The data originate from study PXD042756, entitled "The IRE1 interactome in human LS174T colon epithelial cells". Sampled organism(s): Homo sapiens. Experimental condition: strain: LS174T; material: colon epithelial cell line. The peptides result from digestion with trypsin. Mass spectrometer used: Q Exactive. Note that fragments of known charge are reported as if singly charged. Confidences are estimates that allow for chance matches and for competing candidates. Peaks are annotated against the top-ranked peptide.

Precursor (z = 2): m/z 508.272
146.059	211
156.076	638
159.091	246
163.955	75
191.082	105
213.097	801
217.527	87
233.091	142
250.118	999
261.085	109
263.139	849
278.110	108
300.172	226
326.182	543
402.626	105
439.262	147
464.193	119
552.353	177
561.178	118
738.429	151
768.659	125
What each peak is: a2 250.118, y2 213.097, y1 156.076, y3 326.182, Imm-W 159.091, internal WL 300.172, y5 552.353, y6 738.429, y4 439.262, b3 464.193, b2-17 261.085, b2 278.110
Top candidate: NYWLLIGH
Confidence: 99%
Modified residues: none | Chemical formula: C50H70N12O11 | Theoretical neutral mass: 1014.5287 Da | Protein's organism: Homo sapiens | Neutral mass: 1014.529 Da | Order taken from the database: N1-Y2